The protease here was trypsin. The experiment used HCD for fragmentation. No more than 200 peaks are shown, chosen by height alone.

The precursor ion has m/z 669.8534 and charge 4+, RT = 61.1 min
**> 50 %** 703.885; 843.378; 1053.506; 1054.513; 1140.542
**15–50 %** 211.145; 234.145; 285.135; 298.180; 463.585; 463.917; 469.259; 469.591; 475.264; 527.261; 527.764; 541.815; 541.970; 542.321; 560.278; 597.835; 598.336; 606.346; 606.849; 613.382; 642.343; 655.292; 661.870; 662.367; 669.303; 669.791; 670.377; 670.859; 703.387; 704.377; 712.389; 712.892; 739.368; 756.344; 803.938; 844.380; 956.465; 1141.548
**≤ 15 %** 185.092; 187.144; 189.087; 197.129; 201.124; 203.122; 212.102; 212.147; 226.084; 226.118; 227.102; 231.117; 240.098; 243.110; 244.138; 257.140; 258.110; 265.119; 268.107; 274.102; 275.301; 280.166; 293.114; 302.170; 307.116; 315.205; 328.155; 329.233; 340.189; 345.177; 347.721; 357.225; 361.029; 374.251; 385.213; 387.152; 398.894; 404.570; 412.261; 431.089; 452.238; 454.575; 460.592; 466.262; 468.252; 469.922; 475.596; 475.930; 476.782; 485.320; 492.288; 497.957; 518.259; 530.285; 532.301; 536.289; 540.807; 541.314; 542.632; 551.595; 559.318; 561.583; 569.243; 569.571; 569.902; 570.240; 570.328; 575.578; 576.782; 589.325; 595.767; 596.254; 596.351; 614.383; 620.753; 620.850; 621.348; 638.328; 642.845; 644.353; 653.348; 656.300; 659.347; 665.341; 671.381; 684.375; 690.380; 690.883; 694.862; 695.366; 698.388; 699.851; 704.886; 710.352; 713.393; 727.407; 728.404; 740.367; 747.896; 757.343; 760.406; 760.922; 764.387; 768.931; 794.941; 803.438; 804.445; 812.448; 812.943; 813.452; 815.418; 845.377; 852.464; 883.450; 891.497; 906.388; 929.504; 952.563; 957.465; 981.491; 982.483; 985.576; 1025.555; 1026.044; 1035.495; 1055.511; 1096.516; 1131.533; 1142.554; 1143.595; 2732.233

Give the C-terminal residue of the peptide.
Lysine, K.

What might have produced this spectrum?
RSLKQPLEQNQTISPLSTYEESK [0.99]

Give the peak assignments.
185.092 (SP internal); 189.087 (ST internal); 201.124 (SL internal); 211.145 (PL internal); 212.147 (PL internal isotope); 226.118 (QP internal); 234.145 (y2); 240.098 (EQ-H2O internal); 243.110 (QN internal); 244.138 (b2); 258.110 (EQ internal); 265.119 (TY internal); 280.166 (ISP-H2O internal); 293.114 (YE internal); 298.180 (ISP internal); 302.170 (TIS internal); 328.155 (y5^2+); 329.233 (a3); 340.189 (PLE internal); 345.177 (y3-H2O); 357.225 (b3); 398.894 (b10^3+); 412.261 (b7^2+); 475.264 (b12^3+); 475.596 (b12^3+ isotope); 475.930 (b12^3+ 2nd isotope); 476.782 (b8^2+); 485.320 (b4); 518.259 (y9-H2O^2+); 527.261 (y9^2+); 527.764 (y9^2+ isotope); 532.301 (b9-NH3^2+); 540.807 (b9^2+); 541.314 (b9^2+ isotope); 541.970 (b14^3+); 589.325 (b10-NH3^2+); 596.351 (b5-NH3); 597.835 (b10^2+); 598.336 (b10^2+ isotope); 613.382 (b5); 614.383 (b5 isotope); 653.348 (b11-NH3^2+); 655.292 (y5); 656.300 (y5 isotope); 661.870 (b11^2+); 662.367 (b11^2+ isotope); 665.341 (parent-H2O^4+); 703.387 (b12-H2O^2+); 703.885 (b12-NH3^2+); 710.352 (PLEQNQ internal); 712.389 (b12^2+); 712.892 (b12^2+ isotope); 713.393 (b12^2+ 2nd isotope); 756.344 (y6); 757.343 (y6 isotope); 760.406 (b13-NH3^2+); 768.931 (b13^2+); 803.438 (b14-H2O^2+); 803.938 (b14-NH3^2+); 804.445 (b14-NH3^2+ isotope); 812.448 (b14^2+); 812.943 (b14^2+ isotope); 813.452 (b14^2+ 2nd isotope); 843.378 (y7); 844.380 (y7 isotope); 845.377 (y7 2nd isotope); 852.464 (b15-NH3^2+); 952.563 (b8); 956.465 (y8); 957.465 (y8 isotope); 1035.495 (y9-H2O); 1053.506 (y9); 1054.513 (y9 isotope); 1055.511 (y9 2nd isotope); 1140.542 (y10); 1141.548 (y10 isotope); 1142.554 (y10 2nd isotope)

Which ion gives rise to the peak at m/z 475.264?
The signal at m/z 475.264 is annotated b12^3+: the first 12 residues (RSLKQPLEQNQT), charge 3+.

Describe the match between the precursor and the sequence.
Theoretical m/z = 669.8514, thus error = +2.9 ppm.

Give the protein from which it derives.
Zinc finger protein 148 (ZNF148, Q9UQR1), residues 399 to 421.

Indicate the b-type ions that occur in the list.
b2, b3, b4, b5, b7, b8, b9, b10, b11, b12, b13 and b14.